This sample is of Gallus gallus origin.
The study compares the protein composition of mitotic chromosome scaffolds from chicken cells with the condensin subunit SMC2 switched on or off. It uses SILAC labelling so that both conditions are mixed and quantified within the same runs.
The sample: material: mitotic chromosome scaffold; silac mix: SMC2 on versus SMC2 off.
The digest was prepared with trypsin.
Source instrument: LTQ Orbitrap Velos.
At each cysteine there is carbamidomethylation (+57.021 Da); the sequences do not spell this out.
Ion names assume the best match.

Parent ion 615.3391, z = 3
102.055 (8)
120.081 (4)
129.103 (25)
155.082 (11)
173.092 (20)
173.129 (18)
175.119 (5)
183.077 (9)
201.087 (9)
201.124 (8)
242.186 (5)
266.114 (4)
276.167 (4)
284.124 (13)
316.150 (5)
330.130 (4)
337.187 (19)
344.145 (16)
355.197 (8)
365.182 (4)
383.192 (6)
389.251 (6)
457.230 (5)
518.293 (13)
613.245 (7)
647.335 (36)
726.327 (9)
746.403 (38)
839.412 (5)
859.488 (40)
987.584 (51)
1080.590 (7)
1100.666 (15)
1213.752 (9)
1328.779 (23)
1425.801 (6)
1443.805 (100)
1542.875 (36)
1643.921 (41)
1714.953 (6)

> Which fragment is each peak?
y1 (175.119); y2 (276.167); y3 (389.251); y4 (518.293); y5 (647.335); y6 (746.403); y7 (859.488); y8 (987.584); y9 (1100.666); y10 (1213.752); y11 (1328.779); y12 (1443.805); y13 (1542.875); y14 (1643.921); y15 (1714.953); b2 (201.087); y12-H2O (1425.801); b2-H2O (183.077); b3-H2O (284.124); b4-H2O (383.192); b6-H2O (613.245); b7-H2O (726.327); b8-H2O (839.412); b10-H2O (1080.590); a1 (102.055); a2 (173.092); int(TV-CO) (173.129); int(TV) (201.124); int(IK) (242.186); int(TVD) (316.150); int(VDD) (330.130); int(DDL) (344.145); int(DDLI) (457.230)

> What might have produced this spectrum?
EATVDDLIKIVEELTR (99%)

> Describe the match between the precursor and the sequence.
+0.9 ppm, based on a calculated m/z of 615.3386.

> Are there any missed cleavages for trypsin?
Yes; the enzyme missed 1, after K9.

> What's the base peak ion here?
For m/z 1443.805, the assignment is y12: the last 12 residues (DDLIKIVEELTR), charge 1+.

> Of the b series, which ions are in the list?
b2.